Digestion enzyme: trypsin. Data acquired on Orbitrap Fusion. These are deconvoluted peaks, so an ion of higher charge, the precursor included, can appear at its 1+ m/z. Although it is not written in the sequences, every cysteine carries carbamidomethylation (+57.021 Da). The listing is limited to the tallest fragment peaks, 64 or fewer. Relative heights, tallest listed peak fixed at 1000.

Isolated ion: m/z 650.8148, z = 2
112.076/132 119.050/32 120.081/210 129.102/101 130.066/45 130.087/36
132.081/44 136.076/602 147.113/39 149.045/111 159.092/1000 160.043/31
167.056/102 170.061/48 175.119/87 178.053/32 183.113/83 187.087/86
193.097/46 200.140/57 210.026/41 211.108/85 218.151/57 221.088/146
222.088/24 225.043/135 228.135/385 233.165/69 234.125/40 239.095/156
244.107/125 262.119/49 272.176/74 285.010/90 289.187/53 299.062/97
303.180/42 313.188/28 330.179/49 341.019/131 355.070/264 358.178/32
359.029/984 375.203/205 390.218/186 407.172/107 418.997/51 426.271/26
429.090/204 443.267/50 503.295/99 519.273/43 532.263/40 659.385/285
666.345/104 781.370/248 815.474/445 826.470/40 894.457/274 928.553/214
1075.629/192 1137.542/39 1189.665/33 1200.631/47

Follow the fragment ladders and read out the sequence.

The neutral mass is 1299.615 Da for the 2+ precursor at m/z 650.8148.

y series, read from the C-terminus, starting from water plus a proton (19.018):
y1 147.113: +128.095 = K
y2 218.151: +71.038 = A
y3 289.187: +71.036 = A
y5 519.273: +230.086 = a gap that could be E + T
y6 666.345: +147.072 = F
y7 781.370: +115.025 = D
y8 894.457: +113.087 = L/I
y10 1137.542: +243.085 = a gap that could be D + Q, or E + N, or G + W
How far from the last y ion to MH+? 163.08 = Y

Result: Y[gap 243.085]LDF[gap 230.086]AAK, incomplete where a mass is shown. Read L as L or I.

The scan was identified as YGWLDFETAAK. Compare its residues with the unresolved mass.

- GW: calculated 243.101, observed 243.085
- ET: calculated 230.090, observed 230.086
The peptide's calculated mass is 1299.614 Da.

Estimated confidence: 0.99
What each peak is: F immonium = 120.081 | y1-H2O = 129.102 | y1-NH3 = 130.087 | Y immonium = 136.076 | y1 = 147.113 | W immonium = 159.092 | a2 = 193.097 | y2-H2O = 200.140 | y2 = 218.151 | y3 = 289.187 | b3 = 407.172 | y5 = 519.273 | y9-NH3^2 = 532.263 | y6 = 666.345 | y7 = 781.370 | y8 = 894.457 | y10 = 1137.542